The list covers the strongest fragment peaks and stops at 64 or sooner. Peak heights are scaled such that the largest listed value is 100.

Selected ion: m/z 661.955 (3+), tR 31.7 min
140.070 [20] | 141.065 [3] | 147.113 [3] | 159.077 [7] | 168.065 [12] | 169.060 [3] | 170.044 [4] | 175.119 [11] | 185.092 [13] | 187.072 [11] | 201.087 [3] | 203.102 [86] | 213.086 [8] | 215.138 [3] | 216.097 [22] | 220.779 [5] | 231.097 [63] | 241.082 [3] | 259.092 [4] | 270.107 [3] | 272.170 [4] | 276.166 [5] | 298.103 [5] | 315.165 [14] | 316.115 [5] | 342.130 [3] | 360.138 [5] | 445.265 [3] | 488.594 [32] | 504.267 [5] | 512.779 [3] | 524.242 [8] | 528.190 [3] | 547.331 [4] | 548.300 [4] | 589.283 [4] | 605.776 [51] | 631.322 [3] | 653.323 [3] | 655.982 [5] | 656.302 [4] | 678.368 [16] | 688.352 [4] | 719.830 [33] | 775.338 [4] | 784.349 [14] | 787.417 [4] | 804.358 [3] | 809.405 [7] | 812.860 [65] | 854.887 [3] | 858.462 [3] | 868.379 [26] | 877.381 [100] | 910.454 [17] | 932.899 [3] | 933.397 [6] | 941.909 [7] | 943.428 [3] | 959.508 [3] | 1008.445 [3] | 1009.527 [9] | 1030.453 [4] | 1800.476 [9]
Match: TEEGEIDYSAEEGENRR, 0.99
PTMs: none
Formula: C79H122N24O36
Matched intensity: 69%
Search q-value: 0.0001
Source protein: Heterogeneous nuclear ribonucleoprotein L-like (HNRNPLL, Q8WVV9)
Species: Homo sapiens
Precursor neutral mass: 1982.843 Da
Order not fixed by the main ion series: I6-D7, S9-E12, G13-E14, N15-R16
Fragment ions:
141.065: internal SA-H2O
159.077: internal SA
169.060: internal EG-H2O
175.119: y1
187.072: internal EG
201.087: internal AE
203.102: a2
213.086: b2-H2O
231.097: b2
241.082: internal EE-H2O
259.092: internal EE
298.103: internal EEG-H2O
316.115: internal EEG
342.130: b3-H2O
360.138: b3
445.265: y3
524.242: y9(2+)
528.190: b5-H2O
605.776: y10(2+)
631.322: y5
719.830: y12(2+)
775.338: y13-H2O(2+)
784.349: y13(2+)
804.358: y14-NH3(2+)
812.860: y14(2+)
868.379: y15-H2O(2+)
877.381: y15(2+)
932.899: y16-H2O(2+)
933.397: y16-NH3(2+)
941.909: y16(2+)
943.428: y8-NH3
1030.453: y9-NH3

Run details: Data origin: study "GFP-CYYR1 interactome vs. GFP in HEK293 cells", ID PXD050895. The sample is from Homo sapiens. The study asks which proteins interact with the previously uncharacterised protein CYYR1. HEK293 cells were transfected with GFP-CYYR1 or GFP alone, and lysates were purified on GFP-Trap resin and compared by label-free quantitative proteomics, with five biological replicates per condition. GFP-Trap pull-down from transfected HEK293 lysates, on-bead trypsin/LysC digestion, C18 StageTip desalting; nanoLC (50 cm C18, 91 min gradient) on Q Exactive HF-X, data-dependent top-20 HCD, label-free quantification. The sample: strain: HEK293; material: cell lysate; extract: GFP-Trap affinity pull-down. Digestion: trypsin. The peptide ions were fragmented by HCD; the mass spectrometer was Q Exactive HF-X.